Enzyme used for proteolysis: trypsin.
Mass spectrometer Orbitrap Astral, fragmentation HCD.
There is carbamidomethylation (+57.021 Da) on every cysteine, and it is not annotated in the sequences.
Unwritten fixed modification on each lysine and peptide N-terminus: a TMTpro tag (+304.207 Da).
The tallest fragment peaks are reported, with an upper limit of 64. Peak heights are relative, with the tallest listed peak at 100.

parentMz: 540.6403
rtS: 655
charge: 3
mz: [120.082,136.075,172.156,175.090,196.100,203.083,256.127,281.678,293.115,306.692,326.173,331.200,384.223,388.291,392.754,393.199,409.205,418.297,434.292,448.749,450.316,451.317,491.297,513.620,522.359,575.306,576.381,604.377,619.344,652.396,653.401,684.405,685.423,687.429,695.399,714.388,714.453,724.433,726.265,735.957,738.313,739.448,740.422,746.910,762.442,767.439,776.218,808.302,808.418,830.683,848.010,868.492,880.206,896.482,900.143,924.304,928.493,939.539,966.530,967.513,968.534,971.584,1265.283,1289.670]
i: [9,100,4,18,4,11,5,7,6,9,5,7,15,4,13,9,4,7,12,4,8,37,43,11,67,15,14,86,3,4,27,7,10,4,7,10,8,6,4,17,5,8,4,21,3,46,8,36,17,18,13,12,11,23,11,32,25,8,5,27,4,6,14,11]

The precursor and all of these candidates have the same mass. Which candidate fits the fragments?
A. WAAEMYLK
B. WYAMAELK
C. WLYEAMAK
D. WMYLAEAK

Candidate C: WLYEAMAK. b and y ions matched: 2 for A, 2 for B, 9 for C and 3 for D.

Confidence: 0.99
Annotation: {"immonium Y": 136.075, "b2": 604.377, "y2": 522.359, "b3": 767.439, "b1": 491.297, "y1": 451.317, "b5": 967.513, "y3": 653.401, "b4": 896.482, "int AM-CO": 175.090, "a2": 576.381, "a4": 868.492, "y1-NH3": 434.292, "int AM": 203.083, "a3": 739.448, "int YE": 293.115, "y4": 724.433}